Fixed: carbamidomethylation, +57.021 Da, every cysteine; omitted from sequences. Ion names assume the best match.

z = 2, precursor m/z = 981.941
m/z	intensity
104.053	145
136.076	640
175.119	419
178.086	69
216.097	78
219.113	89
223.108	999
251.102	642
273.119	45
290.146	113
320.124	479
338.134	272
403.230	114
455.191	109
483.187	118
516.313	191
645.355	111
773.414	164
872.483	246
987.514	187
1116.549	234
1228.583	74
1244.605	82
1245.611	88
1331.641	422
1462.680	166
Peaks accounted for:
  223.11 a2
  251.10 b2
  136.08 imm(Y)
  320.12 b3-H2O
  1331.64 y11
  175.12 y1
  338.13 b3
  872.48 y7
  1116.55 y9
  516.31 y4
  987.51 y8
  1462.68 y12
  773.41 y6
  104.05 imm(M)
  483.19 b4-H2O
  403.23 y3
  290.15 y2
  645.36 y5
  1245.61 y10 iso1
  1244.61 y10
  216.10 int SQ
  273.12 y2-NH3
Potential peptides:
1) SYSYMSQEDVQELLDR (99%)
Chemical formula: C83H127N21O32S; Bonds covered: 14 of 15; Precursor neutral mass: 1961.867 Da

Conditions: Species sampled: Rattus norvegicus. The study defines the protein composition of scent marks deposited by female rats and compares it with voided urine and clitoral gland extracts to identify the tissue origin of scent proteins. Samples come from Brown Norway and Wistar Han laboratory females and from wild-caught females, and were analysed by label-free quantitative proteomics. Digestion enzyme: trypsin.